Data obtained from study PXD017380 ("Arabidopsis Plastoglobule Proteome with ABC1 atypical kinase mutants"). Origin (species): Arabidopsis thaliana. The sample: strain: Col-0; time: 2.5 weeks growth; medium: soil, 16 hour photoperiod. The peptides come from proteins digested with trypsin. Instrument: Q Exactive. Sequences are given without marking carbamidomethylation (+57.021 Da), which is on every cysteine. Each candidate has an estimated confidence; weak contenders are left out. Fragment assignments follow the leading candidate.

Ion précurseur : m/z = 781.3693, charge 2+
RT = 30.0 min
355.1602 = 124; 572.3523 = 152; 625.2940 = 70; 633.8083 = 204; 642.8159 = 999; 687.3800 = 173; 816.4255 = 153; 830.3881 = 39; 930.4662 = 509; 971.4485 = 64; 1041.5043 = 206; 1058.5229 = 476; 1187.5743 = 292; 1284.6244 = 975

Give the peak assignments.
int. PEQ 355.1602, y5 572.3523, y11-H2O++ 633.8083, y11++ 642.8159, y6 687.3800, y7 816.4255, y8 930.4662, y9-NH3 1041.5043, y9 1058.5229, y10 1187.5743, y11 1284.6244

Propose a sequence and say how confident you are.
1. YNPEQNEDNVLAR (confident, 99%)

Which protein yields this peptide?
Photosystem I P700 chlorophyll a apoprotein A2 (psaB, P56767), residues 398 to 410 (other genes whose proteins hold it: 2).

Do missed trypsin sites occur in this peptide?
No site was missed.

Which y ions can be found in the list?
y5, y6, y7, y8, y9, y10 and y11.

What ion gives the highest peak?
What appears at m/z 642.8159 is y11++, namely the last 11 residues (PEQNEDNVLAR), charge 2+.